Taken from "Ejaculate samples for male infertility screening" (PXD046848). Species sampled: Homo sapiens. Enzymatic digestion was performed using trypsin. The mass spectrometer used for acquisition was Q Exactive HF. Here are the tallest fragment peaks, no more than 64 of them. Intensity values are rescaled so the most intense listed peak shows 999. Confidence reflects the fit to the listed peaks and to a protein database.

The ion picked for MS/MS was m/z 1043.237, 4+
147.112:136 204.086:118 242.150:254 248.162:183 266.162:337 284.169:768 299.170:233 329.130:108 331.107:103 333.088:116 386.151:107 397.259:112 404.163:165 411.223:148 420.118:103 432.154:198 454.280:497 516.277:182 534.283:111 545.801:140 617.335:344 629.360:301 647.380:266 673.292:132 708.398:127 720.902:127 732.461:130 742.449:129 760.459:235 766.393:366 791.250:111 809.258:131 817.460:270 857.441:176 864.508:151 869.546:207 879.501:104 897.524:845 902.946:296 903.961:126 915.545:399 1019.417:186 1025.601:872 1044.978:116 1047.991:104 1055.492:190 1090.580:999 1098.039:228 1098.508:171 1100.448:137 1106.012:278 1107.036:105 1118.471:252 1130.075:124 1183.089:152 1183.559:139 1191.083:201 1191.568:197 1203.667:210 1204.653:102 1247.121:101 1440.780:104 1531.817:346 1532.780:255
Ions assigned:
1090.580 → y9+
766.393 → y13++
1531.817 → y13+
902.946 → y16++
1106.012 → y19++
1118.471 → b12+
299.170 → LQG internal
1203.667 → y10+
1191.083 → y21++
1055.492 → y18++
1019.417 → b11+
248.162 → y2+
864.508 → y7+
411.223 → y3+
545.801 → y9++
1100.448 → b12-H2O+
147.112 → y1+
809.258 → b9+
708.398 → y6+
791.250 → b9-H2O+
420.118 → C(+57.02)SGD internal
331.107 → b3-H2O+
Peptide: STC(+57.02)SGDSGGPLVC(+57.02)NGVLQGITSW(+31.99)GSEPC(+57.02)ALPERPSLYTK (prob. 40%); or anything else (prob. 60%)